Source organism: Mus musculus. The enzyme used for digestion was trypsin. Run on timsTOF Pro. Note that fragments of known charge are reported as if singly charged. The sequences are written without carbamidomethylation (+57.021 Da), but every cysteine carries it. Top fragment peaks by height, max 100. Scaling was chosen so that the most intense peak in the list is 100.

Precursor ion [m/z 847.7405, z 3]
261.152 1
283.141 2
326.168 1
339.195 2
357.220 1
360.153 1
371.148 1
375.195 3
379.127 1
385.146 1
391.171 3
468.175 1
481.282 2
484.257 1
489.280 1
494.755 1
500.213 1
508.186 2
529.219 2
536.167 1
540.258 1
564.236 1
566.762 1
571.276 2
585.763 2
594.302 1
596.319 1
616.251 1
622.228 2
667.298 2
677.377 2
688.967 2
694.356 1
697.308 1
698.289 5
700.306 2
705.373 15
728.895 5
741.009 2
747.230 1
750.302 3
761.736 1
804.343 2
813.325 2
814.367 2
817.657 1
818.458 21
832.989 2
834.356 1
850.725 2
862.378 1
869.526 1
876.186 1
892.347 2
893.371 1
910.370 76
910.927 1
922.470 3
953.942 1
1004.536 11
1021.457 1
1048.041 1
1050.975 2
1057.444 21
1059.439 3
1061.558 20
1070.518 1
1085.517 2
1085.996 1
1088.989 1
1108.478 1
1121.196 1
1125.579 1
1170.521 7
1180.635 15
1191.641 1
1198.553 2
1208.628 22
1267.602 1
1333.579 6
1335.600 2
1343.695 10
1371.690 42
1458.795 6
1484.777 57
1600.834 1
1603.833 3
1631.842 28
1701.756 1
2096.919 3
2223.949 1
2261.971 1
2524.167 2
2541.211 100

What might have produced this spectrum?
SLRPNHLWGFYLFPDCYNNK
Conf.: very strong, 99%

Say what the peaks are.
y2 261.152
b3 357.220
internal-FPD 360.153
y3 375.195
y8²⁺ 529.219
y9²⁺ 585.763
y10²⁺ 667.298
a6 677.377
y5 698.289
b6 705.373
y6 813.325
b7 818.458
y13²⁺ 862.378
y7-H2O 892.347
y7 910.370
b15²⁺ 922.470
b8 1004.536
y8 1057.444
b9 1061.558
y9 1170.521
a10 1180.635
b10 1208.628
y10 1333.579
a11 1343.695
b11 1371.690
b12 1484.777
b13 1631.842
precursor 2541.211

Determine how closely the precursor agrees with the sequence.
The calculated m/z comes out at 847.7426, for an error of -2.5 ppm.

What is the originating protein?
Hyaluronidase-5 (Hyal5, Q812F3), residues 208 to 227.